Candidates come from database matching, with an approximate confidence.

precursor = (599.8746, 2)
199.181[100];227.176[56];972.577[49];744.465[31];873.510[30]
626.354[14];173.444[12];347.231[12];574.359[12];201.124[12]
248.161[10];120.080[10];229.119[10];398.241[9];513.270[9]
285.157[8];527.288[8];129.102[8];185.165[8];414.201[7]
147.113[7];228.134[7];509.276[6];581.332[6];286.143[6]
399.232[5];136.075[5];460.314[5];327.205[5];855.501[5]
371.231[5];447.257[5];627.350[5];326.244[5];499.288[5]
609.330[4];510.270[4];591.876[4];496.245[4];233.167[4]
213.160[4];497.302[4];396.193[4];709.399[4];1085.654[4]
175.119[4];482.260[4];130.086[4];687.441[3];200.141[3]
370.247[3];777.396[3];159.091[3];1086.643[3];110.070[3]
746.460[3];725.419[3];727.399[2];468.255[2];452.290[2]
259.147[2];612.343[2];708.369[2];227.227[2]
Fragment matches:
ion	m/z
y1 +K	147.113
y2 +T	248.161
y3 +V	347.231
y4 +I	460.314
y5 +N	574.359
y6 +I	687.441
y7 +G	744.465
y8 +E	873.510
y9 +V	972.577
y10 +I	1085.654
b2 +II	227.176
b3 +V	326.244
y1-H2O	129.102
y1-NH3	130.086
y8-H2O	855.501
a2	199.181
int. IV-CO	185.165
int. IN-CO	200.141
int. VT	201.124
int. IV	213.160
int. IN	228.134
int. VE	229.119
int. GIN	285.157
int. VEG	286.143
int. NIV	327.205
int. GINI	398.241
int. EGIN	414.201
Candidate: IIVEGINIVTK [0.99]
Mods: none
Calculated mass: 1197.7333 Da
Error: +1.1 ppm
Share of listed intensity explained: 71%
Bonds covered: 10 of 10
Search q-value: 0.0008
From protein: Large ribosomal subunit protein uL24 (rplX, Q8RIG6)
Location: 45-55

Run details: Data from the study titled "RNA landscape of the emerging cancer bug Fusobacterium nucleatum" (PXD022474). Taxon: Fusobacterium nucleatum subsp. nucleatum ATCC 23726. Protease: trypsin. The spectra come from Orbitrap Fusion, and fragmentation was by HCD.